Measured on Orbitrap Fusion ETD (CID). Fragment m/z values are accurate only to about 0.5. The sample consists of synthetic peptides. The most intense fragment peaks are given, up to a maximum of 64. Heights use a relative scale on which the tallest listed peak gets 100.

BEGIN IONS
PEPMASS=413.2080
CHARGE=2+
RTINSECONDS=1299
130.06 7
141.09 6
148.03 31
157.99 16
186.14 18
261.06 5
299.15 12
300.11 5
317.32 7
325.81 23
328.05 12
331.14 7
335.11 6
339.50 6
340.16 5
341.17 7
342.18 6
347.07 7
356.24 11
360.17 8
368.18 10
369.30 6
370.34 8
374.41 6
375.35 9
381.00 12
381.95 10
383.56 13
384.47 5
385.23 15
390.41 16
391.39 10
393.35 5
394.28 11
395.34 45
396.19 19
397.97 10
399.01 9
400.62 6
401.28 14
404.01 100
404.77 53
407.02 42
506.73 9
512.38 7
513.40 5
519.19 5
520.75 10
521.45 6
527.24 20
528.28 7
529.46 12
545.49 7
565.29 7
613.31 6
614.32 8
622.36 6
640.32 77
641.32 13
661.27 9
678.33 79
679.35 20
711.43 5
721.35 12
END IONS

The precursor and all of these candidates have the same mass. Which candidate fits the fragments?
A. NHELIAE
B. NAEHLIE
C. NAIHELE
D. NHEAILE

The answer is C.

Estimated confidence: 98%
Annotated peaks:
y1-H2O 130.06
y1 148.03
a2 157.99
b2 186.14
y2 261.06
b3 299.15
y6++ 356.24
precursor-H2O++ 404.01
y4 527.24
y4 13C 528.28
b5 565.29
y5-H2O 622.36
y5 640.32
y5 13C 641.32
b6-NH3 661.27
b6 678.33
b6 13C 679.35
y6 711.43